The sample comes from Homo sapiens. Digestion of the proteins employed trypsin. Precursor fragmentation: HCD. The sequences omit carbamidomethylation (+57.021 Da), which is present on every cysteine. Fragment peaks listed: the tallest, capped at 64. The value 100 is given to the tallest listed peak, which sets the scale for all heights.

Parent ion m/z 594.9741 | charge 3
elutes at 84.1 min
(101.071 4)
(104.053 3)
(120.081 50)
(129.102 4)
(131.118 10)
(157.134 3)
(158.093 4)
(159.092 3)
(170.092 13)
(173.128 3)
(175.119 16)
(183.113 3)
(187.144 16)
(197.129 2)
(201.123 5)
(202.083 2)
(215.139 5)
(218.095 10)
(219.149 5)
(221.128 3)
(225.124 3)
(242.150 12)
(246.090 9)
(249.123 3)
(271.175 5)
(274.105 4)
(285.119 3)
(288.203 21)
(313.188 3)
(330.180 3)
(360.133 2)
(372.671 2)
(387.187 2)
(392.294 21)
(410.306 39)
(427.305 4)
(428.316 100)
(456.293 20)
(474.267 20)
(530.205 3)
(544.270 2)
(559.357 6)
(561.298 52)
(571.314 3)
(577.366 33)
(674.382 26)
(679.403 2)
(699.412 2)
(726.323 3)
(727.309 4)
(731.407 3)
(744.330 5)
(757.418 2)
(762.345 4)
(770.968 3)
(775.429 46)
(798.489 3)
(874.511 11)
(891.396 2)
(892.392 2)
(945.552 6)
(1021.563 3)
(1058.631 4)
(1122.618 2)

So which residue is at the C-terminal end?
Arginine, R.

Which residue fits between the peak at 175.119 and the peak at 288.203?
Between the peaks lies a gap of 113.084, matching leucine or isoleucine (L/I), for which the residue mass is 113.084.

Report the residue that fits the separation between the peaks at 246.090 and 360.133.
That is a gap of 114.043, so it matches asparagine (N) (residue mass 114.043).

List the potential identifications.
* NMNSTLTFVTLSGELR: firm

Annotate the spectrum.
- Imm-M, 104.05
- Imm-F, 120.08
- y1-NH3, 158.09
- VT-CO internal, 173.13
- y1, 175.12
- VT-H2O internal, 183.11
- TL-CO internal, 187.14
- TL-H2O internal, 197.13
- VT internal, 201.12
- NS internal, 202.08
- TL internal, 215.14
- a2, 218.10
- TF-CO internal, 221.13
- b2, 246.09
- TF internal, 249.12
- y2-NH3, 271.18
- SGE internal, 274.11
- y2, 288.20
- b3, 360.13
- LSGE internal, 387.19
- y4, 474.27
- b5-H2O, 530.21
- y5-NH3, 544.27
- y5, 561.30
- y6, 674.38
- b7-H2O, 744.33
- y7-H2O, 757.42
- b7, 762.35
- y7, 775.43
- b8-H2O, 891.40
- b8-NH3, 892.39
- y9, 1021.56
- y10, 1122.62

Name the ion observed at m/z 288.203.
m/z 288.203 is y2: the last 2 residues (LR), charge 1+.

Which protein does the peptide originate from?
Phenazine biosynthesis-like domain-containing protein (PBLD, P30039), residues 96 to 111.

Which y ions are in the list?
y1, y2, y4, y5, y6, y7, y9 and y10.

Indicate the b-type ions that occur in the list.
b2, b3 and b7.